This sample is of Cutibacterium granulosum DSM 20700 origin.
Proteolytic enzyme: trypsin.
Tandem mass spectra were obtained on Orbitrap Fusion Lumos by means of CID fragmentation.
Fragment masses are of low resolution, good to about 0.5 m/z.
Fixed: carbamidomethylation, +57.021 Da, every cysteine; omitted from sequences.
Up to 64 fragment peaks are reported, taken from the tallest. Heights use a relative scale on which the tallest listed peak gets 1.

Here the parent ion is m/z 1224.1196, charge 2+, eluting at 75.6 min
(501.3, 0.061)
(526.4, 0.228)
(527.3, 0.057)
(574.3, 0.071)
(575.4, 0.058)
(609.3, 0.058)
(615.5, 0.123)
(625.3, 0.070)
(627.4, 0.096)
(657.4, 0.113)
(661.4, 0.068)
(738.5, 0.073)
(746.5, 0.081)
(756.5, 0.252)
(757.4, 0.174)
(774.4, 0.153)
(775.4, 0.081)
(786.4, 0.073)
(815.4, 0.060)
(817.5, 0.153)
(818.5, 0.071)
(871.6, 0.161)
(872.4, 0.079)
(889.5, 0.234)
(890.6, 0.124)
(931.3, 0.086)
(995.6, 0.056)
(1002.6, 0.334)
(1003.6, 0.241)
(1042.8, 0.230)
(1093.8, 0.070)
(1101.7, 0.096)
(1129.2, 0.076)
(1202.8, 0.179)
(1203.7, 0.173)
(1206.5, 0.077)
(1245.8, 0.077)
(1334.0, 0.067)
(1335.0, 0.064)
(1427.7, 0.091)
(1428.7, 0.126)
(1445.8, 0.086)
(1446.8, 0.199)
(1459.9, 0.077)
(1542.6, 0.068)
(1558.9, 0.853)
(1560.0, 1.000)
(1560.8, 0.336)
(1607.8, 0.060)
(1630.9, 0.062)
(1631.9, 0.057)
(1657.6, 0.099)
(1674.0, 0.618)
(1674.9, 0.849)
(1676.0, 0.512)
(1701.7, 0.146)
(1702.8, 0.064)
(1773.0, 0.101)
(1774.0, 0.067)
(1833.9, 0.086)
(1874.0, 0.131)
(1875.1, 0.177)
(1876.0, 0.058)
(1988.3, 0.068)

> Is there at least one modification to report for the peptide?
None.

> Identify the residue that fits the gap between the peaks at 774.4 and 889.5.
Subtraction gives 115.1, which matches the residue mass of aspartate (D) (115.0).

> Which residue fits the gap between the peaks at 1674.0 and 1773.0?
Gap: 99.0 | Match: valine (V) | Residue mass: 99.1

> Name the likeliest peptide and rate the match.
FDTPITVDPQMTVGQAMNLLQK
Estimated confidence: 99%

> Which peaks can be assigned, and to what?
ion	m/z
y4	501.3
b5	574.3
y5	615.5
b6-H2O	657.4
y6	746.5
b7-H2O	756.5
b7	774.4
b7+i	775.4
y7	817.5
y7+i	818.5
b8-H2O	871.6
b8	889.5
b8+i	890.6
y9	1002.6
y9+i	1003.6
y19(2+)	1042.8
y10	1101.7
y11	1202.8
b11	1245.8
b13-H2O	1427.7
b13-NH3	1428.7
b13	1445.8
y14	1558.9
y14+i	1560.0
b15	1630.9
b15+i	1631.9
y15	1674.0
b16	1701.7
b16+i	1702.8
y16	1773.0
y16+i	1774.0
y17	1874.0
y17+i	1875.1